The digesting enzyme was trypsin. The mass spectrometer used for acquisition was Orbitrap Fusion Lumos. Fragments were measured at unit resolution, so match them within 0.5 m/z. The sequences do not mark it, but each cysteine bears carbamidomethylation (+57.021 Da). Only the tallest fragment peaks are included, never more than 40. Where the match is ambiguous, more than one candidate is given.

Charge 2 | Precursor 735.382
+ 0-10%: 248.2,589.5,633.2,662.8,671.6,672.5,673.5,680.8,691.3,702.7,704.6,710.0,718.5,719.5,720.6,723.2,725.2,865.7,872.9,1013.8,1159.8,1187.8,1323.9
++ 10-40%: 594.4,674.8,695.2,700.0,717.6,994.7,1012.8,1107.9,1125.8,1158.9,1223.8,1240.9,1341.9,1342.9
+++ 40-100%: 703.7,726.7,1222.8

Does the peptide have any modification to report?
Yes (oxidation on M6).

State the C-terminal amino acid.
Lysine (K).

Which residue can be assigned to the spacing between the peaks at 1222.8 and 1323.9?
That is a gap of 101.1, so it matches threonine (T) (residue mass 101.0).

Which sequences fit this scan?
KTDLFM[+15.9949]ELIDTK
Probability: 0.99

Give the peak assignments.
- 248.2: y2
- 589.5: y5
- 662.8: b11++ or y11-H2O++
- 671.6: y11++
- 726.7: prec-H2O++
- 865.7: y7
- 994.7: b8
- 1012.8: y8
- 1013.8: y8 isotope
- 1107.9: b9
- 1125.8: y9
- 1222.8: b10
- 1223.8: b10 isotope
- 1240.9: y10
- 1323.9: b11
- 1341.9: y11
- 1342.9: y11 isotope